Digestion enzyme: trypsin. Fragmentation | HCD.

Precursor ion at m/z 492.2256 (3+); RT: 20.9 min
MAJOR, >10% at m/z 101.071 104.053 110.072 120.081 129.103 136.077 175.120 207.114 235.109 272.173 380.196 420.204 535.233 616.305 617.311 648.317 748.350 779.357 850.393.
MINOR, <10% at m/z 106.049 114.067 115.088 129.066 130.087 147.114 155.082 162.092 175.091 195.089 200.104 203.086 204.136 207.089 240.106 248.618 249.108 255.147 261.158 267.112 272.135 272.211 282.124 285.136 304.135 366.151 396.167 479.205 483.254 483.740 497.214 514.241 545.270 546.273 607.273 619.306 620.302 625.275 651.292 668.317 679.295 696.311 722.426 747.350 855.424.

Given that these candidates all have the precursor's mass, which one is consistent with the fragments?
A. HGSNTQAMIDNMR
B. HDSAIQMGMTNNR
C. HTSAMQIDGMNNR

HGSNTQAMIDNMR, candidate A. Matched b and y ion counts: 13 for A, 1 for B and 1 for C.

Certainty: 99%
What each peak is:
m/z 175.120: y(1) +R
m/z 420.204: y(3) +NM
m/z 535.233: y(4) +D
m/z 648.317: y(5) +I
m/z 779.357: y(6) +M
m/z 850.393: y(7) +A
m/z 195.089: b(2) +HG
m/z 282.124: b(3) +S
m/z 396.167: b(4) +N
m/z 497.214: b(5) +T
m/z 249.108: b(5) 2+
m/z 625.275: b(6) +Q
m/z 696.311: b(7) +A
m/z 479.205: b(5)-H2O
m/z 240.106: b(5)-H2O 2+
m/z 607.273: b(6)-H2O
m/z 304.135: b(6)-H2O 2+
m/z 679.295: b(7)-NH3
m/z 668.317: a(7)
m/z 101.071: imm. Q
m/z 104.053: imm. M
m/z 110.072: imm. H
Likely interfering peptide: SFMAASDPR (2+, m/z 491.23): b(2) 235.109, y(2) 272.173, b(3) 366.151, y(5) 545.270, y(6) 616.305, y(7) 747.350